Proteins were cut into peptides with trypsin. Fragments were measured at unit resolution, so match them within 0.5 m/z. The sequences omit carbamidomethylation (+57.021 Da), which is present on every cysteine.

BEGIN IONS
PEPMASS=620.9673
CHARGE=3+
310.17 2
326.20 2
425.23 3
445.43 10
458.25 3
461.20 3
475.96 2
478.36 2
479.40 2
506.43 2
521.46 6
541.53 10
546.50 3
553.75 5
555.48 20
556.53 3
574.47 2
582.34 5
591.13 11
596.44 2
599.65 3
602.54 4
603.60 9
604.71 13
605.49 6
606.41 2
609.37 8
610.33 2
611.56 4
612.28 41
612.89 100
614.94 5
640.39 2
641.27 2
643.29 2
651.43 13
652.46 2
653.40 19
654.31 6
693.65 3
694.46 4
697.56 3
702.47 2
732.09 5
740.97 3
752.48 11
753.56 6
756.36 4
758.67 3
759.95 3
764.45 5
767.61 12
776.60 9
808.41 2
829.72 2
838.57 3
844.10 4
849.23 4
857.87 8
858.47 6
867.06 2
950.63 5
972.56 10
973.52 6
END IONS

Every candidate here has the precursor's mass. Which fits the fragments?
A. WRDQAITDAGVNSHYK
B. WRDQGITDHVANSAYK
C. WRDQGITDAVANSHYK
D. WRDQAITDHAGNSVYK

B
Count of matched b and y ions: 8 for A, 20 for B, 12 for C and 9 for D.

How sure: very strong
Interpreted peaks: b9^2 at 555.48 | y6 at 653.40 | b10^2 at 604.71 | b14-18^2 at 767.61 | y7 at 752.48 | y8^2 at 445.43 | b8 at 972.56 | b14^2 at 776.60 | y6 13C at 654.31 | b8 13C at 973.52 | y7 13C at 753.56 | y5 at 582.34 | b6 at 756.36 | y14^2 at 759.95 | b3 at 458.25 | b13^2 at 740.97 | b12^2 at 697.56 | y13^2 at 702.47 | y2 at 310.17 | b11^2 at 640.39 | b5 at 643.29